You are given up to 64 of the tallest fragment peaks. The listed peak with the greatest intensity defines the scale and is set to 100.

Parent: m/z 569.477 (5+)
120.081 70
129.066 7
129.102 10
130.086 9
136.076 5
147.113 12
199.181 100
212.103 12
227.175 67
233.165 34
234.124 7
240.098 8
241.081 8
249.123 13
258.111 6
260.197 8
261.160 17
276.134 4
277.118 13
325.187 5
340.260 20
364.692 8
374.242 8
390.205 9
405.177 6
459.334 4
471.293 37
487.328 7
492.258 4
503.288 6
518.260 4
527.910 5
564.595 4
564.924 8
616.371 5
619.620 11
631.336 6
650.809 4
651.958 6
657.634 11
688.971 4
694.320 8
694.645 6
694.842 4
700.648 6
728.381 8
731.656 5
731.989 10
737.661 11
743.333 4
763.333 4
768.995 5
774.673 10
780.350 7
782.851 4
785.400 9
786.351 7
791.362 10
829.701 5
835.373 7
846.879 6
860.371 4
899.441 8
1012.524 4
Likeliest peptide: IIIFEQENFQGHSHELNGPC(cam)PNLK, carrying a sodium ion in place of a proton (+21.982 Da) at an undetermined site (0.90)
Ion assignments: 120.08 = imm. F, 129.10 = y1-H2O+, 130.09 = y1-NH3+, 147.11 = y1+, 199.18 = a2+, 212.10 = int PN, 227.18 = b2+, 233.17 = int IF-CO, 240.10 = int EQ-H2O, 249.12 = int FE-CO, 258.11 = int EQ, 260.20 = y2+, 261.16 = int IF, 276.13 = int FQ, 277.12 = int FE, 325.19 = int PNL, 340.26 = b3+, 364.69 = y6++, 374.24 = y3+, 390.21 = int IFE, 405.18 = int FEQ, 459.33 = a4+, 471.29 = y4+, 487.33 = b4+, 503.29 = int IIFE, 518.26 = int IFEQ, 527.91 = y14+++, 616.37 = b5+, 619.62 = y16+++, 650.81 = y11++, 657.63 = y17+++, 694.32 = y12++, 700.65 = y18+++, 728.38 = y6+, 743.33 = y19+++, 782.85 = y14-NH3++, 785.40 = y7+, 786.35 = y20+++, 791.36 = y14++, 835.37 = y21+++, 846.88 = y15-NH3++, 899.44 = y8+, 1012.52 = y9+

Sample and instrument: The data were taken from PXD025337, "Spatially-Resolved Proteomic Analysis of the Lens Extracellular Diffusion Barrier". Organism(s): Bos taurus. Proteins were cut into peptides with trypsin. Spectra were acquired by HCD fragmentation; the instrument was Q Exactive Plus.